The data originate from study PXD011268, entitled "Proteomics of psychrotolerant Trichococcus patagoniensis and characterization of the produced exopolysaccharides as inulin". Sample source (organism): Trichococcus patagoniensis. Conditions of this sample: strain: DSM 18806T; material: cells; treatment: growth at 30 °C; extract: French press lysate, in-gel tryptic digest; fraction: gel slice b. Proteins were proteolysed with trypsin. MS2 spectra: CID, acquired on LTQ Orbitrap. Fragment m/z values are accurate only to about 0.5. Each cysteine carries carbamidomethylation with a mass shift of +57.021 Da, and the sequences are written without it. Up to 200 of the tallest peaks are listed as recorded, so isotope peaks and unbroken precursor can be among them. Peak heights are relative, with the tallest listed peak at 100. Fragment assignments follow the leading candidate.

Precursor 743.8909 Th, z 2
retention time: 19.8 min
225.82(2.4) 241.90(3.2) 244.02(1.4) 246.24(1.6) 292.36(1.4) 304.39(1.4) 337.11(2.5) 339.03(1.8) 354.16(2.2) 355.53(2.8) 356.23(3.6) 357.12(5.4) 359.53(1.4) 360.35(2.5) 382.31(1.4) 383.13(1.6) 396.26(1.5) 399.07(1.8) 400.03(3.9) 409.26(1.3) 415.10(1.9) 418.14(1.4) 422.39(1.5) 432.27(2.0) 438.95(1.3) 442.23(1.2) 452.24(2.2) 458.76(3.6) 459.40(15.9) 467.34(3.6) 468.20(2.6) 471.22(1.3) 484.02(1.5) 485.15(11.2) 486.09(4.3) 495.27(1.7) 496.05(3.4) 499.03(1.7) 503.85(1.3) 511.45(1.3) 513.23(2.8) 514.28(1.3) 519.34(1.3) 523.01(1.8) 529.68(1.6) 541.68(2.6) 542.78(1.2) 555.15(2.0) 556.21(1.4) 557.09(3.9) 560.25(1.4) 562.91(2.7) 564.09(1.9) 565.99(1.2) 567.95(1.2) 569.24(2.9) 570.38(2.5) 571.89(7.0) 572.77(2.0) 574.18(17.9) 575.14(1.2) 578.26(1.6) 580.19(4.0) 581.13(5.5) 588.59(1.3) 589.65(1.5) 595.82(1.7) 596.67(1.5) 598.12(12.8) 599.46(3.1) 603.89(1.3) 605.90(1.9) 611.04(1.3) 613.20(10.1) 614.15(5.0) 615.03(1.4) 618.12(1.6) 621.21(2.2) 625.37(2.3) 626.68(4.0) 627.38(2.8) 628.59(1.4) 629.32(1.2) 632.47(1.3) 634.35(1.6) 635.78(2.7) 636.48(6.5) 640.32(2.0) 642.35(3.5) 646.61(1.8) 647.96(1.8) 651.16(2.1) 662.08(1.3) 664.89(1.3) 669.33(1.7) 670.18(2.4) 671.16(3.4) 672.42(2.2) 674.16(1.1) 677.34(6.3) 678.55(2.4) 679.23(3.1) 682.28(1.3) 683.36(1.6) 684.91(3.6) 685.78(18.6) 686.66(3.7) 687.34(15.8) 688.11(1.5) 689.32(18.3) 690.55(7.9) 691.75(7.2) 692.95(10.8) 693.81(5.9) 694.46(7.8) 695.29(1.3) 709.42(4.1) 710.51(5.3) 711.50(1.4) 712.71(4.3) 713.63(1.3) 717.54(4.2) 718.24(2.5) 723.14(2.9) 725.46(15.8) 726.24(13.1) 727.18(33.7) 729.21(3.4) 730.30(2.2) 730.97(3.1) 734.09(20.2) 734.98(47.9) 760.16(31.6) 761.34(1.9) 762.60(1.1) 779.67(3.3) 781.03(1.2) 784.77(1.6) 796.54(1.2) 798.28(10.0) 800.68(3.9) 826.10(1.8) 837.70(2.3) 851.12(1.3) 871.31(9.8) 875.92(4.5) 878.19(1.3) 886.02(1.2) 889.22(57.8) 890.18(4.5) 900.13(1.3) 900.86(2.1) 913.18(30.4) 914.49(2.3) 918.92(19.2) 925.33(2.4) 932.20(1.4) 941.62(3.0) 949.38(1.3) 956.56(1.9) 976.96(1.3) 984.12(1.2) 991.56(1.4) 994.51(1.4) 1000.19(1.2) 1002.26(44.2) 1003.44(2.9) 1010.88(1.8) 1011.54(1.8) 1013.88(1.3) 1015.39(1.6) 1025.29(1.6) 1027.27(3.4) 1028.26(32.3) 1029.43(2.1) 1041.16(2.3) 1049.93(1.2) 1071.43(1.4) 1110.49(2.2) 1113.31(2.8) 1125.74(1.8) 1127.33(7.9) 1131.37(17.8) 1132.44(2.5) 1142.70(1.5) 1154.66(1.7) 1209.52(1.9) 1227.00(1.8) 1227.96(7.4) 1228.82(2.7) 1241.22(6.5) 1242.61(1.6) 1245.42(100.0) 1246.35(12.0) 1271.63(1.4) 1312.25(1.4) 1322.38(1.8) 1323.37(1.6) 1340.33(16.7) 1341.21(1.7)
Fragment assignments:
* 241.90 = b2
* 485.15 = b4
* 486.09 = b4 13C
* 574.18 = y5
* 575.14 = y5 13C
* 580.19 = b5-H2O
* 581.13 = b5-NH3
* 598.12 = b5
* 671.16 = y6-H2O
* 687.34 = y12++
* 689.32 = y6
* 727.18 = b6
* 734.98 = prec-H2O++
* 760.16 = y7
* 761.34 = y7 13C
* 798.28 = b7
* 871.31 = y8-H2O
* 889.22 = y8
* 890.18 = y8 13C
* 913.18 = b8
* 1002.26 = y9
* 1003.44 = y9 13C
* 1028.26 = b9
* 1029.43 = b9 13C
* 1113.31 = y10-H2O
* 1127.33 = b10
* 1131.37 = y10
* 1132.44 = y10 13C
* 1245.42 = y11
* 1246.35 = y11 13C
Ranking:
1. LKNELEADDVNVK: 0.99
Elemental formula: C63H107N17O24; Calculated mass: 1485.7675 Da; Mass error: -0.2 ppm; Explained intensity: 52%; Bond coverage: 10 of 12; Neutral mass: 1485.767 Da; Order not fixed by the main ion series: N11-K13